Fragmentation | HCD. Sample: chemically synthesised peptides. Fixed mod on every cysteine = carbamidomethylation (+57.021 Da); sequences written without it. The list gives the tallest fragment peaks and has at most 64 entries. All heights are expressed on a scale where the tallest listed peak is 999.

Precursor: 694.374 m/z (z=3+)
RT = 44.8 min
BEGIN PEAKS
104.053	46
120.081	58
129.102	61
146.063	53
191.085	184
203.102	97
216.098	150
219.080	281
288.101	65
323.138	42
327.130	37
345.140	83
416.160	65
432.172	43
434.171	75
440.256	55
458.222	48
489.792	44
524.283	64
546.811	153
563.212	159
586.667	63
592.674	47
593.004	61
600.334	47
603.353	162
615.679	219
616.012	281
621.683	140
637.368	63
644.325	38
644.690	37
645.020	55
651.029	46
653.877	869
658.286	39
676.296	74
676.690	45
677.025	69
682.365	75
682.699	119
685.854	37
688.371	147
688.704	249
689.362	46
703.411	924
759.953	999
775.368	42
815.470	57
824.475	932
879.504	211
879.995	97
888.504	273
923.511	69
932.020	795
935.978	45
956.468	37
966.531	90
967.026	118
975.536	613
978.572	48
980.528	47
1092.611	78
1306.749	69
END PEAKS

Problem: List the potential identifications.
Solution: MSSQELVTLNVGGKIFTTR
Assignment confidence: 99%

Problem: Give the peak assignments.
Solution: y4 524.28, y5 637.37, y8 879.50, y8++ 440.26, y9 978.57, y9++ 489.79, y10 1092.61, y10++ 546.81, y11++ 603.35, y12 1306.75, y12++ 653.88, y13++ 703.41, y14++ 759.95, y15++ 824.48, y16++ 888.50, y16+++ 592.67, y17++ 932.02, y17+++ 621.68, y18++ 975.54, b2 219.08, b4 434.17, b5 563.21, b6 676.30, b7 775.37, y15-H2O++ 815.47, y16-NH3++ 880.00, y17-NH3++ 923.51, y18-H2O++ 966.53, y18-NH3++ 967.03, b3-H2O 288.10, b4-H2O 416.16, b6-H2O 658.29, a2 191.09, parent-H2O+++ 688.37, parent-NH3+++ 688.70, int(TT) 203.10, int(SQ) 216.10, int(SQE-H2O) 327.13, int(SQE) 345.14, int(SSQE) 432.17, int(SQEL) 458.22, imm(M) 104.05, imm(F) 120.08, y16+++ M+1 593.00